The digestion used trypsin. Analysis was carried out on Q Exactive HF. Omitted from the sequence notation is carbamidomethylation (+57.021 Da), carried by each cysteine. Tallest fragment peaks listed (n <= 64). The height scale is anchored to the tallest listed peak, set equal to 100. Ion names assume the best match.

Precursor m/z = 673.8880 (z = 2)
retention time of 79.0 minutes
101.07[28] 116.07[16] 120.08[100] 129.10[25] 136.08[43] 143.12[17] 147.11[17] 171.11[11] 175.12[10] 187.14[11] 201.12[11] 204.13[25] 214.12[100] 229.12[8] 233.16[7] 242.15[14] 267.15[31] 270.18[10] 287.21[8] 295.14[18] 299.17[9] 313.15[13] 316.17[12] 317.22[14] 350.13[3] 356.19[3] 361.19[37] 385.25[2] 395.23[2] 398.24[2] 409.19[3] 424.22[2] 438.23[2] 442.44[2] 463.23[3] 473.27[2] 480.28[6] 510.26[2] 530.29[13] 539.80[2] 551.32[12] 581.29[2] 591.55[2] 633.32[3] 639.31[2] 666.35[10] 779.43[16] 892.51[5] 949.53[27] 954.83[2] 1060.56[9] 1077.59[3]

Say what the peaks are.
Q immonium (101.07) | a2 (129.10) | Y immonium (136.08) | y1 (147.11) | y2 (204.13) | b3 (270.18) | int. GLQ (299.17) | y3 (317.22) | int. DAY (350.13) | int. GLQG (356.19) | b4 (398.24) | b5-NH3 (438.23) | y4 (480.28) | y10-H2O^2 (530.29) | y5 (551.32) | y6 (666.35) | y7 (779.43) | y8 (892.51) | y9 (949.53) | y10-NH3 (1060.56) | y10 (1077.59)

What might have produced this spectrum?
VGLQGILDAYLGK (secure)

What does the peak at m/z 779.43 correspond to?
You are looking at y7 at m/z 779.43, which corresponds to the last 7 residues (LDAYLGK), charge 1+.

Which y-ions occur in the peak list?
y1, y2, y3, y4, y5, y6, y7, y8, y9 and y10.

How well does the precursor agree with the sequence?
Calc. m/z 673.8876, error +0.7 ppm.